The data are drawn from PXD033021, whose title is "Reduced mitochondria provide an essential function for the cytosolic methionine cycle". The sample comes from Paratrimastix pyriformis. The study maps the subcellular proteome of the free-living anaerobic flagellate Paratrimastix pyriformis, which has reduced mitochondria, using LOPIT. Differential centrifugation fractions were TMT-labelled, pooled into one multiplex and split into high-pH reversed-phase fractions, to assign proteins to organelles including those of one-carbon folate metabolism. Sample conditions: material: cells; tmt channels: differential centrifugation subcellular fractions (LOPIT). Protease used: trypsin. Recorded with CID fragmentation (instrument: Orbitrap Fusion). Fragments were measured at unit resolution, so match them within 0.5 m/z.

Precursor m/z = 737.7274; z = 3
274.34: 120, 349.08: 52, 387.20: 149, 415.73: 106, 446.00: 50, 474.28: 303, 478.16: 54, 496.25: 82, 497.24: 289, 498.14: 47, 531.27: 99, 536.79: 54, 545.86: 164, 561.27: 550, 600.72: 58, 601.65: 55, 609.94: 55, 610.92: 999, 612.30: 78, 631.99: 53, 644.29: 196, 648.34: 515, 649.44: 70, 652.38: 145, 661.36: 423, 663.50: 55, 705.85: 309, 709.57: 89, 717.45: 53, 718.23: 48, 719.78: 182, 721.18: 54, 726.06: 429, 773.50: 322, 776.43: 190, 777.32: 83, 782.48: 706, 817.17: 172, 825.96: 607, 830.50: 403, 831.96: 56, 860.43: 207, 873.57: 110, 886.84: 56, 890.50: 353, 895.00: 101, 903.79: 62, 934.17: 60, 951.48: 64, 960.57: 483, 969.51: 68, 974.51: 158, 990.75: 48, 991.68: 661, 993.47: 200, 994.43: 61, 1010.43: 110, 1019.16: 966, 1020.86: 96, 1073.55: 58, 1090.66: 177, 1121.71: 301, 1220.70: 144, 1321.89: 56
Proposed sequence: [+229.1629]-GMLLEGYQVTNQSSSLVR (prob. 0.99)
Modifications: a TMT 6/10/11-plex tag on the N-terminus
Calculated mass: 2210.1568 Da
Error: +1.6 ppm
Bond coverage: 15 of 17
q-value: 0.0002
Protein match: t-SNARE coiled-coil homology domain-containing protein (PAPYR_3298, A0ABQ8UV71)
Protein positions: 33-50
Observed mass: 2210.160 Da
Peaks accounted for:
274.34: 120 y2, 349.08: 52 ?, 387.20: 149 y3, 415.73: 106 b6^2, 446.00: 50 y8^2, 474.28: 303 y4, 478.16: 54 ?, 496.25: 82 y9^2, 497.24: 289 b7^2, 498.14: 47 ?, 531.27: 99 b3, 536.79: 54 y10-H2O^2, 545.86: 164 y10^2, 561.27: 550 y5, 600.72: 58 ?, 601.65: 55 ?, 609.94: 55 y11^2, 610.92: 999 b9^2, 612.30: 78 ?, 631.99: 53 ?, 644.29: 196 b4, 648.34: 515 y6, 649.44: 70 y6 iso1, 652.38: 145 b10-H2O^2, 661.36: 423 b10^2, 663.50: 55 ?, 705.85: 309 ?, 709.57: 89 b11-H2O^2, 717.45: 53 ?, 718.23: 48 ?, 719.78: 182 y13^2, 721.18: 54 ?, 726.06: 429 ?, 773.50: 322 b5, 776.43: 190 y7, 777.32: 83 y7 iso1, 782.48: 706 b12^2, 817.17: 172 b13-H2O^2, 825.96: 607 b13^2, 830.50: 403 b6, 831.96: 56 y15-H2O^2, 860.43: 207 b14-H2O^2, 873.57: 110 y8-NH3, 886.84: 56 ?, 890.50: 353 y8, 895.00: 101 ?, 903.79: 62 ?, 934.17: 60 ?, 951.48: 64 ?, 960.57: 483 b16-H2O^2, 969.51: 68 b16^2, 974.51: 158 y9-NH3, 990.75: 48 ?, 991.68: 661 y9, 993.47: 200 b7, 994.43: 61 b7 iso1, 1010.43: 110 ?, 1019.16: 966 b17^2, 1020.86: 96 ?, 1073.55: 58 y10-NH3, 1090.66: 177 y10, 1121.71: 301 b8, 1220.70: 144 b9, 1321.89: 56 b10